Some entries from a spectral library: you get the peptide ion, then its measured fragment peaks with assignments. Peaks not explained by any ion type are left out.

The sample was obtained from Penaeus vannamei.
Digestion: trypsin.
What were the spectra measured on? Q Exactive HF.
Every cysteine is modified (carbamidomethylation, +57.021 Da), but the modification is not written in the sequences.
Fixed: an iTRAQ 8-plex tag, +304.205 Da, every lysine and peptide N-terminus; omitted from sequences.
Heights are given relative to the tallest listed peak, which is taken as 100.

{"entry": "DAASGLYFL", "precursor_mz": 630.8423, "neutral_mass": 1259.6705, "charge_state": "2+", "peak_list": [[132.102, 7, "y1"], [136.076, 100, "Y immonium"], [171.113, 5, "internal GL"], [279.170, 36, "y2"], [283.144, 17, "internal YF-CO"], [311.139, 5, "internal YF"], [420.236, 22, "b1"], [491.274, 12, "b2"], [562.312, 14, "b3"], [649.345, 7, "b4"], [688.356, 10, "b5-H2O"], [706.365, 68, "b5"], [791.455, 23, "a6"], [819.449, 70, "b6"], [954.516, 8, "a7"], [982.513, 20, "b7"]]}
ID confidence: 99%

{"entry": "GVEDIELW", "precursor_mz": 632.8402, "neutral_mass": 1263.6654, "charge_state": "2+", "peak_list": [[102.055, 22, "E immonium"], [159.091, 51, "W immonium"], [205.096, 59, "y1"], [318.180, 16, "y2"], [362.231, 19, "b1"], [461.299, 21, "b2"], [705.369, 100, "b4"], [818.452, 44, "b5"], [947.492, 64, "b6"]]}
ID confidence: 99%